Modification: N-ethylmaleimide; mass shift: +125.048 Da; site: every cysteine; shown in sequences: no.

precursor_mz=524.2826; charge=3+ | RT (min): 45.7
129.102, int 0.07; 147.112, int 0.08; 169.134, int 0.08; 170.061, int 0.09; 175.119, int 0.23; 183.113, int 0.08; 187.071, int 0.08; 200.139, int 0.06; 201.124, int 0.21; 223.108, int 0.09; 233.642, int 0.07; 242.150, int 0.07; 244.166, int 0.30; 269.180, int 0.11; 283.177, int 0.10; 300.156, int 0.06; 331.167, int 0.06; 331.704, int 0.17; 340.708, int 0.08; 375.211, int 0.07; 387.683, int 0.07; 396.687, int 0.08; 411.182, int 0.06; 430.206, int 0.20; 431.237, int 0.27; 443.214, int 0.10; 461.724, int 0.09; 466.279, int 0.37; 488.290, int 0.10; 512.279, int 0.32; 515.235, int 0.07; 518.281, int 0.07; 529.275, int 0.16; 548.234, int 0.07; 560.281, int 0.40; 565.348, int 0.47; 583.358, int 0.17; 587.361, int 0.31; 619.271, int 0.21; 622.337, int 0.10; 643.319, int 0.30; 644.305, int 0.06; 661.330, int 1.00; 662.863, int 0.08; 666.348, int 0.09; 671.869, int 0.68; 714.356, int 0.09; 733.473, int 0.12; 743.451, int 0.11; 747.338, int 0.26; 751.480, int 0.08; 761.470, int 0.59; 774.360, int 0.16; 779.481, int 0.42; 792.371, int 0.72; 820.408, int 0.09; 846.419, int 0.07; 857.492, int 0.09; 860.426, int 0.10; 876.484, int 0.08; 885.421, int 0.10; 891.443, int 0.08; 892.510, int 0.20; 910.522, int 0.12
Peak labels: 175.119 is y1 +R; 431.237 is y3 +QQ; 560.281 is y4 +E; 661.330 is y5 +T; 331.167 is y5++; 792.371 is y6 +M; 396.687 is y6++; 891.443 is y7 +V; 622.337 is y10++ +RVP; 671.869 is y11++ +V; 583.358 is b5; 340.708 is b6++ +P; 779.481 is b7 +V; 910.522 is b8 +M; 643.319 is y5-H2O; 644.305 is y5-NH3; 774.360 is y6-H2O; 387.683 is y6-H2O++; 662.863 is y11-H2O++; 466.279 is b4-H2O; 233.642 is b4-H2O++; 565.348 is b5-H2O; 283.177 is b5-H2O++; 331.704 is b6-H2O++; 761.470 is b7-H2O; 892.510 is b8-H2O; 201.124 is a2; 751.480 is a7; 518.281 is parent-H2O+++
Candidates:
1. EVVRVPVMTEQQR, secure, 99%
Calculated monoisotopic mass: 1569.8297 Da | Matched intensity: 64% | Backbone bonds with an ion: 9 of 12 | Precursor neutral mass: 1569.826 Da | Order not fixed by the main ion series: E1-V2, R4-V5

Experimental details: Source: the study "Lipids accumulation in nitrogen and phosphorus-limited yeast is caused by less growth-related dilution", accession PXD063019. Organisms in this study: Yarrowia lipolytica and Rhodotorula toruloides. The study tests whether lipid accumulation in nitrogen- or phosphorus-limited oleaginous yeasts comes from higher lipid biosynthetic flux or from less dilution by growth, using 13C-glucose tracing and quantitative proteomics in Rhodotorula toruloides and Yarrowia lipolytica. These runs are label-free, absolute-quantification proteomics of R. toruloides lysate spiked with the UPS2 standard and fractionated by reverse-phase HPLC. Proteolysis: trypsin. Which fragmentation method? HCD.